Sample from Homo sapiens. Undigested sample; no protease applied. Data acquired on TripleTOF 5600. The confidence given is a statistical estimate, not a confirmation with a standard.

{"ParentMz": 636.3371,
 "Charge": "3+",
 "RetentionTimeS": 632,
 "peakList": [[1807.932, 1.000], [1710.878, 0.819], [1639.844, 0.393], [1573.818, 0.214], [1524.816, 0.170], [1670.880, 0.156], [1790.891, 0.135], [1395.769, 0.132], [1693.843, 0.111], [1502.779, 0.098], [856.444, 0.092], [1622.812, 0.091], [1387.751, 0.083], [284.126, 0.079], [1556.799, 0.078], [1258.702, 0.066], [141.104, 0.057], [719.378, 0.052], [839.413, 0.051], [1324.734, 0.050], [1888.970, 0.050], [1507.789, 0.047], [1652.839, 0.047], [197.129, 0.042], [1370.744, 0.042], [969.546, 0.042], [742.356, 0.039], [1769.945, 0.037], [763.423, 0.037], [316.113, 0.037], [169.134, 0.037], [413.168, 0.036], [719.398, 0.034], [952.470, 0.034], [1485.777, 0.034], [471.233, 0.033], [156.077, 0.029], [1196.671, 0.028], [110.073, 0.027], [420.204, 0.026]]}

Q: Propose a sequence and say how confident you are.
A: VPADEAQARIPYARVNH
Assignment confidence: 99%
Close rivals: none

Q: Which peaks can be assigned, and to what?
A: y1 at 156.08 | y7 at 856.44 | y10 at 1196.67 | y11 at 1324.73 | y12 at 1395.77 | y13 at 1524.82 | y14 at 1639.84 | y15 at 1710.88 | y16 at 1807.93 | b2 at 197.13 | y7-NH3 at 839.41 | y13-NH3 at 1507.79 | y14-NH3 at 1622.81 | y15-NH3 at 1693.84 | y16-NH3 at 1790.89 | a2 at 169.13 | int PAD at 284.13 | int PADE at 413.17 | immonium H at 110.07

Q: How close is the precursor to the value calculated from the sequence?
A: The calculated m/z equals 636.3343; accordingly, the error equals +4.5 ppm.